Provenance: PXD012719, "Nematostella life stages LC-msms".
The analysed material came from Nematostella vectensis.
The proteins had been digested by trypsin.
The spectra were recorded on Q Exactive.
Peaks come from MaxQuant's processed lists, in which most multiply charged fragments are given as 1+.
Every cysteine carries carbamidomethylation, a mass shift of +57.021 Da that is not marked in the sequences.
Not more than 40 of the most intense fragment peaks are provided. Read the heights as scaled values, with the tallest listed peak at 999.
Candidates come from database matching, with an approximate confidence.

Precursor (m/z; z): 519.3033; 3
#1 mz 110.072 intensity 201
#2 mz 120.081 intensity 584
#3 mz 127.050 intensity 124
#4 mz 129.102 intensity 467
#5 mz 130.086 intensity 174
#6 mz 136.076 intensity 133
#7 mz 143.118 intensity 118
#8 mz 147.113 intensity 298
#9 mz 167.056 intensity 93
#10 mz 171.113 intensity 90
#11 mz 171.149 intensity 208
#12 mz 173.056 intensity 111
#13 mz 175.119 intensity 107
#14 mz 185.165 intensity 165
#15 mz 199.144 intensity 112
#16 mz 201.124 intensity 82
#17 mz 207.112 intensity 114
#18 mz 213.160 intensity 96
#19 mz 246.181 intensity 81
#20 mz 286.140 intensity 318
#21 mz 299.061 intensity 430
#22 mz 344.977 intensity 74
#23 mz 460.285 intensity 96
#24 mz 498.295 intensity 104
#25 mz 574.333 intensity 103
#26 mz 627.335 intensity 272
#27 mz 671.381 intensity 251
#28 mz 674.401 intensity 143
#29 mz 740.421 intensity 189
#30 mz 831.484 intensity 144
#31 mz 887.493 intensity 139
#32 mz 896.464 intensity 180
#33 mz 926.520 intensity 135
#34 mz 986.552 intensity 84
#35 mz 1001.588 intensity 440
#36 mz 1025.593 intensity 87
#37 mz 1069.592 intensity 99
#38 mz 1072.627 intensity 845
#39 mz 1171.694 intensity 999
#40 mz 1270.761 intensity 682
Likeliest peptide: GDIVVAGIGRPQFVK (prob. 0.99)
Modified residues: none; Elemental formula: C71H118N20O19; Monoisotopic mass: 1554.8882 Da; Precursor mass error: -0.1 ppm; Intensity explained: 65%; Cleavages seen: 8 of 14; Observed mass: 1554.888 Da; Order not fixed by the main ion series: G1-D2, G7-I8, G9-F13
Peak labels:
m/z 1171.69: y11+
m/z 1072.63: y10+
m/z 1270.76: y12+
m/z 120.08: F immonium
m/z 129.10: y1-H2O+
m/z 1001.59: y9+
m/z 286.14: b3+
m/z 147.11: y1+
m/z 171.15: internal VV-CO
m/z 130.09: y1-NH3+
m/z 185.17: internal IV-CO
m/z 831.48: y7+
m/z 143.12: internal VA-CO
m/z 199.14: internal VV
m/z 173.06: b2+
m/z 213.16: internal IV
m/z 171.11: internal VA
m/z 246.18: y2+